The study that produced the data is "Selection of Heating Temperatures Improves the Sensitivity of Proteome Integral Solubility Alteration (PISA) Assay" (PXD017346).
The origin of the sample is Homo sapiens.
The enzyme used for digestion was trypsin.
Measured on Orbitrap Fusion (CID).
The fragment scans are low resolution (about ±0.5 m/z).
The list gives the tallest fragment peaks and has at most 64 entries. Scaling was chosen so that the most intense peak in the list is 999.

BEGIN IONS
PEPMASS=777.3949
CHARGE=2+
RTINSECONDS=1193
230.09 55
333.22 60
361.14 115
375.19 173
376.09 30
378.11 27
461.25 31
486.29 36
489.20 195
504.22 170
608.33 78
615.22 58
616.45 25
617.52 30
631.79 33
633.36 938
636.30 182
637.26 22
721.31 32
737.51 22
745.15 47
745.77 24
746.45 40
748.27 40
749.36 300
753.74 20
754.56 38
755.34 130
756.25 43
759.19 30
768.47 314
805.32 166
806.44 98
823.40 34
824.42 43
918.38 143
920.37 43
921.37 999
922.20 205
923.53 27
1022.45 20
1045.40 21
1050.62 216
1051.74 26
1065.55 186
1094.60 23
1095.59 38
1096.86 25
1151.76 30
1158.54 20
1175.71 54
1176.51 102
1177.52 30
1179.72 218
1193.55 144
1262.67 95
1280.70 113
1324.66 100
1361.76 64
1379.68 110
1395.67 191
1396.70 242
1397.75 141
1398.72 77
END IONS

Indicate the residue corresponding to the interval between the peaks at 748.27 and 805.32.
A difference of 57.05 is observed; it matches glycine (G), residue mass 57.02.

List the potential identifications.
[TMT6plex]-MQFLGDEETVR
Match probability: 99%
Could also be: -

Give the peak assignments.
{"a1": 333.22, "b1": 361.14, "y3": 375.19, "y3 M+1": 376.09, "a2": 461.25, "y4-H2O": 486.29, "b2": 489.20, "y4": 504.22, "a3": 608.33, "y5-H2O": 615.22, "y5": 633.36, "b3": 636.30, "b3 M+1": 637.26, "a4": 721.31, "y6": 748.27, "b4": 749.36, "parent-H2O++": 768.47, "y7": 805.32, "b5": 806.44, "y8": 918.38, "b6": 921.37, "b6 M+1": 922.20, "a7": 1022.45, "b7": 1050.62, "b7 M+1": 1051.74, "y9": 1065.55, "y10-NH3": 1176.51, "y10-NH3 M+1": 1177.52, "b8": 1179.72, "y10": 1193.55, "b9-H2O": 1262.67, "b9": 1280.70, "b10-H2O": 1361.76, "b10": 1379.68}

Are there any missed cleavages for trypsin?
The peptide contains none.

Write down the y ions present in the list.
y3, y4, y5, y6, y7, y8, y9 and y10.